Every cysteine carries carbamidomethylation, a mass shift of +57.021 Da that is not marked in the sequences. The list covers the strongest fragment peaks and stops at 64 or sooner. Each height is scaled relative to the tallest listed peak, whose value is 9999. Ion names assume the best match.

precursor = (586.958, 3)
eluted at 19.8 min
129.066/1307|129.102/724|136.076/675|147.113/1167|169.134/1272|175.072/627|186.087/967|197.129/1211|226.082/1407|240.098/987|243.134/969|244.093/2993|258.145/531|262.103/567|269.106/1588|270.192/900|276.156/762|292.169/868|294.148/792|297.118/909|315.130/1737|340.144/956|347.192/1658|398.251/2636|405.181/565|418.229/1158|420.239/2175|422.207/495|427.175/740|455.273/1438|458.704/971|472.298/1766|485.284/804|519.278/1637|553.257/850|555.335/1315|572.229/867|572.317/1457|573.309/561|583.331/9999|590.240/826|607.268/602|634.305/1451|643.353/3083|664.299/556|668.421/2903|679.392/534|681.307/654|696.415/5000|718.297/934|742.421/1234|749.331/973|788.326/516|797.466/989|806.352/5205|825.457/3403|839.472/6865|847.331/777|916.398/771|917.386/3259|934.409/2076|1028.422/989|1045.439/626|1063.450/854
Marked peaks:
- 147.113: y1
- 276.156: y2
- 347.192: y3
- 418.229: y4
- 519.278: y5
- 634.305: y6
- 749.331: y7
- 806.352: y8
- 934.409: y9
- 1063.450: y10
- 681.307: y13++
- 270.192: b2
- 398.251: b3
- 455.273: b4
- 583.331: b5
- 292.169: b5++
- 696.415: b6
- 825.457: b7
- 129.102: y1-H2O
- 258.145: y2-H2O
- 916.398: y9-H2O
- 917.386: y9-NH3
- 458.704: y9-H2O++
- 1045.439: y10-H2O
- 679.392: b6-NH3
- 555.335: a5
- 668.421: a6
- 797.466: a7
- 186.087: int QG
- 243.134: int LE
- 297.118: int EQG-H2O
- 315.130: int EQG
Candidate: RLQGQLEQGDDTAAEK - secure
Calculated monoisotopic mass: 1757.8544 Da
Cleavages seen: 14 of 15
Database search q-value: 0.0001
Protein match: ATP-binding cassette sub-family F member 1 (Abcf1, Q6P542)
Species: Mus musculus
Neutral mass: 1757.852 Da
Stretches of unproven order: R1-L2
Probable second peptide in the scan: SSSAPVASPNVR [z=2] - b2 175.072, b3 262.103, y4 485.284, y5 572.317, y6 643.353, y7 742.421, y8 839.472

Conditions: Sample: Mus musculus. Recorded for this sample: strain: B16F10; material: cells; genotype: stable expression of TurboID-MFN2; extract: streptavidin pull-down of biotinylated proteins. Proteolysis was carried out with trypsin. The spectra come from Q Exactive, and fragmentation was by HCD.